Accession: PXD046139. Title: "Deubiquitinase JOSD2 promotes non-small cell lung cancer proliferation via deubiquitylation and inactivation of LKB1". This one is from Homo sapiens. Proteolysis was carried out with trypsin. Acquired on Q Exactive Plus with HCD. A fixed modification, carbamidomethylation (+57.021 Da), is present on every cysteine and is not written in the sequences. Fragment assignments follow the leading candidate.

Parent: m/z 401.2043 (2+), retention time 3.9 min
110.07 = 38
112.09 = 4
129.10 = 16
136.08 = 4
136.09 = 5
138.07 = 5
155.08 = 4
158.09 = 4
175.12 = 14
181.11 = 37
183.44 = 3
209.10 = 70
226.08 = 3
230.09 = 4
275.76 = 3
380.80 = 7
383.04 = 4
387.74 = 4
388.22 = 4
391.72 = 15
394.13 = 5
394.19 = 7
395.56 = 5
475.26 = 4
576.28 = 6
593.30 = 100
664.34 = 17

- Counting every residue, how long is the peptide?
  Length: 7 residues.

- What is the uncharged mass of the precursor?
  800.394 Da, from (m/z − 1.00728) × 2.

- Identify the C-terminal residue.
  R = arginine.

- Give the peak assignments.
  y1 = 175.12, y5 = 593.30, y6 = 664.34, b2 = 209.10, y1-NH3 = 158.09, y5-NH3 = 576.28, a2 = 181.11, internal-PG = 155.08, immonium H = 110.07, immonium R-NH3 = 112.09, immonium Y = 136.08

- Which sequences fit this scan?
  HAPGYTR (prob. 90%)

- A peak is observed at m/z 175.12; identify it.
  The peak at m/z 175.12 is the ion y1, which here means the last residue (R), charge 1+.

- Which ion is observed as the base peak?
  At m/z 593.30 the ion is y5, which denotes the last 5 residues (PGYTR), charge 1+.

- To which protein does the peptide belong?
  Pre-mRNA-splicing factor CWC25 homolog (CWC25, Q9NXE8), residues 328 to 334.